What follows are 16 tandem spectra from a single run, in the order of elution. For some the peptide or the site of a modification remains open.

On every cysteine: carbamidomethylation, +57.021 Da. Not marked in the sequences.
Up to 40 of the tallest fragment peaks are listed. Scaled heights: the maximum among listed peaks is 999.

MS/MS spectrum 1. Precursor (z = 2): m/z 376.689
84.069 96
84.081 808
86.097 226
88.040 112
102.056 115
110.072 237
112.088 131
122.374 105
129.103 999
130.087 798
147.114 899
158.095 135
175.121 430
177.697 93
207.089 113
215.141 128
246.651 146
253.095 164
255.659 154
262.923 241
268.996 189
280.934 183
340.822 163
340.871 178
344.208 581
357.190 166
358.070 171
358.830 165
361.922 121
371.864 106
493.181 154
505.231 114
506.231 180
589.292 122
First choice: no confident match
Neutral mass: 751.363 Da

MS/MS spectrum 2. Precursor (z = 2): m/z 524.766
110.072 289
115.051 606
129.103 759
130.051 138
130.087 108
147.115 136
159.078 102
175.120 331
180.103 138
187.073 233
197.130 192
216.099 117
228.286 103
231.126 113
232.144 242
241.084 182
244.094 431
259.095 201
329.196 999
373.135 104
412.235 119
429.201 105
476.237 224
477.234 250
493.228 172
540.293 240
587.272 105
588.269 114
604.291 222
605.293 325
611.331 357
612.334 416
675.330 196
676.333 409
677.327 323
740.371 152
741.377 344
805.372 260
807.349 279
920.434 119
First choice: KIQADTGCR [moderate]
Neutral mass: 1047.517 Da
Ions assigned: 175.120 y1; 493.228 y4; 807.349 y7; 920.434 y8; 429.201 b8-NH3++
Probably mixed in: GGEEAQM[Oxidation]PGR, charge 2, m/z 524.23; its peaks: 115.051 b2; 244.094 b3; 329.196 y3; 373.135 b4; 604.291 y5

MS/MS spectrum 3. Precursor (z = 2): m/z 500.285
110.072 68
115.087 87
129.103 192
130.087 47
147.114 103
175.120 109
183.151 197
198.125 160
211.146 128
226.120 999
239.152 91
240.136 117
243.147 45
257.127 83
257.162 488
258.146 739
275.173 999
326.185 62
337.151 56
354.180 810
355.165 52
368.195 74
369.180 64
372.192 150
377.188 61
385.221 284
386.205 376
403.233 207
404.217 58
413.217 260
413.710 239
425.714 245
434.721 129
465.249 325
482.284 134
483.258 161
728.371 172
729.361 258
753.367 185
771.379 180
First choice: no confident match
Neutral mass: 998.555 Da

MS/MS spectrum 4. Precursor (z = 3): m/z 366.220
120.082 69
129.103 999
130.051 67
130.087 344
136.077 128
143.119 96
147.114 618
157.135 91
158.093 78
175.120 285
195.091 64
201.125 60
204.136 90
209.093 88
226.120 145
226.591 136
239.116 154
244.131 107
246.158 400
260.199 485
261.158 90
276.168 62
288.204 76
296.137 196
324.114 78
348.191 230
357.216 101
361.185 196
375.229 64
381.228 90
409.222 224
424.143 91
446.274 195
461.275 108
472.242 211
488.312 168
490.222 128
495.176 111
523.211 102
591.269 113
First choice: IVNGPQILDK [low]; else KHTIHVPHK [very low]
Different peptides fit this precursor.
Neutral mass: 1095.638 Da
Ions assigned under the best match: 147.114 y1; 375.229 y3; 488.312 y4; 357.216 y6++; 129.103 y1-H2O; 130.087 y1-NH3; 244.131 y2-H2O
Probably mixed in: THGLVTEDAR, charge 3, m/z 366.86; its peaks: 175.120 y1; 239.116 b2; 246.158 y2; 296.137 b3; 361.185 y3; 409.222 b4; 490.222 y4; 591.269 y5

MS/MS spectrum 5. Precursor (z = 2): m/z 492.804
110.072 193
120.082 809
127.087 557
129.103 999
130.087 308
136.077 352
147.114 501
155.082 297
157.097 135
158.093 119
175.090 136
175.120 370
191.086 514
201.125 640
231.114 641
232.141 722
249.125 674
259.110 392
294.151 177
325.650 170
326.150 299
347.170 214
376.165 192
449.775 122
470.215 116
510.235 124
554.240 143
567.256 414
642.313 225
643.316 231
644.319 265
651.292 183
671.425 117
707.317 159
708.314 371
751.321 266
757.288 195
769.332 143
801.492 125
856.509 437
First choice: KGGAAAAALVR [moderate]
Neutral mass: 983.593 Da
Ions assigned: 175.120 y1; 671.425 y7; 856.509 y10; 158.093 y1-NH3

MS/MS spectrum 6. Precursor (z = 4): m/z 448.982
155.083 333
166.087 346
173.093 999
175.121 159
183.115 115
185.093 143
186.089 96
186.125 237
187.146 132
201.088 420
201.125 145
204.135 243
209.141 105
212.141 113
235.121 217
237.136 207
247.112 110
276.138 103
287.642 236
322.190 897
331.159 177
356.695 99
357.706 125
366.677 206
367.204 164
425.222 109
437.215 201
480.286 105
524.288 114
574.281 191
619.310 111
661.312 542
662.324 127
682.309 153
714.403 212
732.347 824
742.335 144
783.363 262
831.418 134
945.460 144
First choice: unknown
Neutral mass: 1791.899 Da

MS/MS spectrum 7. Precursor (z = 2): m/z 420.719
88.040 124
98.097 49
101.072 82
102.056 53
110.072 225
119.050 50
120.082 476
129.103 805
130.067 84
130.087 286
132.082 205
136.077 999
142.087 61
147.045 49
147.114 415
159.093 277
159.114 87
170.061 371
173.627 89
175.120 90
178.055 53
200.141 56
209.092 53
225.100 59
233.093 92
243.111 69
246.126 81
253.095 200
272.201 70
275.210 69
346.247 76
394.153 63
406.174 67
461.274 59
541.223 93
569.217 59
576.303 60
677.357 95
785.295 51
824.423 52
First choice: unassigned
Neutral mass: 839.423 Da

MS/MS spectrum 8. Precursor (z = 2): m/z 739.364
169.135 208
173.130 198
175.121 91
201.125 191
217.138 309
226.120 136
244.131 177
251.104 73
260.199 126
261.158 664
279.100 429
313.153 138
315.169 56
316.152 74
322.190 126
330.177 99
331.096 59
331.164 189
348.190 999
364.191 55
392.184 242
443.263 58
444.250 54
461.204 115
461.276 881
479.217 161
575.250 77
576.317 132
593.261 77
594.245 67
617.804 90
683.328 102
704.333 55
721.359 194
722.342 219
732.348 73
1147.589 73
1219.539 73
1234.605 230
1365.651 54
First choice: unknown
Neutral mass: 1476.713 Da

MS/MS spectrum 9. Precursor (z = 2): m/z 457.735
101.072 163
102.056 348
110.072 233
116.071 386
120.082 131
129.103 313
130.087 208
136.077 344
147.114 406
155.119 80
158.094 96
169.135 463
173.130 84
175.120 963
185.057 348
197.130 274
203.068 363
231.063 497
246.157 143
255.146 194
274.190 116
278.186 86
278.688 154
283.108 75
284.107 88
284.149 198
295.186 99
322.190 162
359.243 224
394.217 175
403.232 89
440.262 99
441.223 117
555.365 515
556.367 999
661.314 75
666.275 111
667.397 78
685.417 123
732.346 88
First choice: no reliable match
Neutral mass: 913.455 Da

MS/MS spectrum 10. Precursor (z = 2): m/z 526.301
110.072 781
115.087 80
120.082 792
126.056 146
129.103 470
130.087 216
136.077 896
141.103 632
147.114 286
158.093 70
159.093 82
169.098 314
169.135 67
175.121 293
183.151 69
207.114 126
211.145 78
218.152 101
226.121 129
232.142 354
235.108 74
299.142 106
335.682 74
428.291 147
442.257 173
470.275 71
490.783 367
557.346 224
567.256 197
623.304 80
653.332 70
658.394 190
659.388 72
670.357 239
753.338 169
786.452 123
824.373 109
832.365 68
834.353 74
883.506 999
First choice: APPQTPALTR [high]
Calculated monoisotopic mass: 1050.5822 Da; Backbone bonds with an ion: 6 of 9; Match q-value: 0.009; Neutral mass: 1050.587 Da
Ions assigned: 175.121 y1; 557.346 y5; 658.394 y6; 786.452 y7; 883.506 y8; 442.257 y8++; 490.783 y9++; 169.098 b2; 158.093 y1-NH3; 141.103 a2

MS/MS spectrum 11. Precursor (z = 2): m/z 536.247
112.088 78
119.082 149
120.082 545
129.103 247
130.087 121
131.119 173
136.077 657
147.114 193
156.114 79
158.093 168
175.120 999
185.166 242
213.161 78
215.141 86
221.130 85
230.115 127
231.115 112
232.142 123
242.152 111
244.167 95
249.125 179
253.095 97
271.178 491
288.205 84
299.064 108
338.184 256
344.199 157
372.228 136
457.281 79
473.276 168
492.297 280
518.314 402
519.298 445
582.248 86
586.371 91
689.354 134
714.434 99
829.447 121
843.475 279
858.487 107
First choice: unknown
Neutral mass: 1070.479 Da

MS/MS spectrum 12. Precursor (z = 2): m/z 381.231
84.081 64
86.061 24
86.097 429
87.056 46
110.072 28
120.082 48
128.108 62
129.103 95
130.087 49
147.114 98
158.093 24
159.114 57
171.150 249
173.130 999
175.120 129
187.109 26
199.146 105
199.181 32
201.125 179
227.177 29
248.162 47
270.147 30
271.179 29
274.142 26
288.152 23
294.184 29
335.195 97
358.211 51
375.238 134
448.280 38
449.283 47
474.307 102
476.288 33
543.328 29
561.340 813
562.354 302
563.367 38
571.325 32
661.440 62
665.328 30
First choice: SLSVSIR [moderate]
Neutral mass: 760.447 Da
Ions assigned: 175.120 y1; 375.238 y3; 474.307 y4; 561.340 y5; 201.125 b2; 158.093 y1-NH3; 271.179 y2-NH3; 358.211 y3-NH3; 543.328 y5-H2O; 270.147 b3-H2O; 173.130 a2; 159.114 int. SV-CO; 187.109 int. SV; 274.142 int. SVS; 86.097 imm. L/I

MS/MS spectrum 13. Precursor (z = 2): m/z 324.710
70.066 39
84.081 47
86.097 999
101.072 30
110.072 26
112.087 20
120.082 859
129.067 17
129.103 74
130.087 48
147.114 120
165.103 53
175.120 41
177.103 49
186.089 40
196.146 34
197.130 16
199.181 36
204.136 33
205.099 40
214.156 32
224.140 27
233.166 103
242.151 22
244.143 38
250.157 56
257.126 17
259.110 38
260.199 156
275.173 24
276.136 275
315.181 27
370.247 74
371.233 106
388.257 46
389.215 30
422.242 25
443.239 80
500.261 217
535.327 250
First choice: unknown
Neutral mass: 647.405 Da

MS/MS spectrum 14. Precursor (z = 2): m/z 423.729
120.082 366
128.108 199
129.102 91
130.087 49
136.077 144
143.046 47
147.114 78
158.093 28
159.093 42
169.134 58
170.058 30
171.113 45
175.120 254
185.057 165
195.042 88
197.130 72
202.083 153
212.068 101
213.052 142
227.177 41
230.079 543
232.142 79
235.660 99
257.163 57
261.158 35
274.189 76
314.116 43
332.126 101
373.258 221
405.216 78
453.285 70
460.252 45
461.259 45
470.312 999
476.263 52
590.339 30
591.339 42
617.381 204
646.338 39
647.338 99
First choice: DNFPVVR [high]
Calculated monoisotopic mass: 845.4396 Da; Backbone bonds with an ion: 5 of 6; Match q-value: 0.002; Neutral mass: 845.443 Da
Ions assigned: 175.120 y1; 274.189 y2; 373.258 y3; 470.312 y4; 235.660 y4++; 617.381 y5; 230.079 b2; 158.093 y1-NH3; 257.163 y2-NH3; 453.285 y4-NH3; 212.068 b2-H2O; 213.052 b2-NH3; 202.083 a2; 169.134 int. PV-CO; 197.130 int. PV; 120.082 imm. F

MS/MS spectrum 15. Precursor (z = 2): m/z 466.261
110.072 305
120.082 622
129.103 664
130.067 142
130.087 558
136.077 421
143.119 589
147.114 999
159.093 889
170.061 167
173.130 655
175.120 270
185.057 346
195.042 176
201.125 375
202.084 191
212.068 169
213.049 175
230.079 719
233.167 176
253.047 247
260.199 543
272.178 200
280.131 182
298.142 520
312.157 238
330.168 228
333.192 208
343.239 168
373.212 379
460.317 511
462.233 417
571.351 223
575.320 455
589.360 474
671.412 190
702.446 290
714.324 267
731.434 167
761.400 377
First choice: DNIESIIK [high]
Calculated monoisotopic mass: 930.5022 Da; Backbone bonds with an ion: 5 of 7; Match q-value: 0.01; Neutral mass: 930.507 Da
Ions assigned: 147.114 y1; 260.199 y2; 460.317 y4; 589.360 y5; 702.446 y6; 230.079 b2; 129.103 y1-H2O; 130.087 y1-NH3; 571.351 y5-H2O; 212.068 b2-H2O; 213.049 b2-NH3; 202.084 a2; 312.157 int. IES-H2O; 330.168 int. IES

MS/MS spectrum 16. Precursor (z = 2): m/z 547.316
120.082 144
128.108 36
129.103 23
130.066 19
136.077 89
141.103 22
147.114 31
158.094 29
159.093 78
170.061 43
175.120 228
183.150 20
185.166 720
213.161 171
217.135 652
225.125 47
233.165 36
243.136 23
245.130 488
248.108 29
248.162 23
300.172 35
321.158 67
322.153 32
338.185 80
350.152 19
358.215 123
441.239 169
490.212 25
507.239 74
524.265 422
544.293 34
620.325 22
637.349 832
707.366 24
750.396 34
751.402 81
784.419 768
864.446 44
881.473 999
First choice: VLPFIWYR [very high]
Calculated monoisotopic mass: 1092.6120 Da; Backbone bonds with an ion: 6 of 7; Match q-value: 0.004; Neutral mass: 1092.617 Da
Ions assigned: 175.120 y1; 338.185 y2; 524.265 y3; 637.349 y4; 784.419 y5; 881.473 y6; 441.239 y6++; 213.161 b2; 158.094 y1-NH3; 321.158 y2-NH3; 507.239 y3-NH3; 620.325 y4-NH3; 864.446 y6-NH3; 185.166 a2; 217.135 int. PF-CO; 245.130 int. PF; 300.172 int. IW; 350.152 int. WY; 358.215 int. LPF; 544.293 int. PFIW; 120.082 imm. F; 136.077 imm. Y; 159.093 imm. W

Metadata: Sample from Bombyx mori. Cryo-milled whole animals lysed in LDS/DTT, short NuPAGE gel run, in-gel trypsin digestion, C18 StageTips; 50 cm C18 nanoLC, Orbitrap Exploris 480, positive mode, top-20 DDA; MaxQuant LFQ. Experimental condition: material: whole animal; time: egg, freshly laid (white); stage: egg. The protease used was trypsin. MS instrument: Orbitrap Exploris 480 | fragmentation: HCD.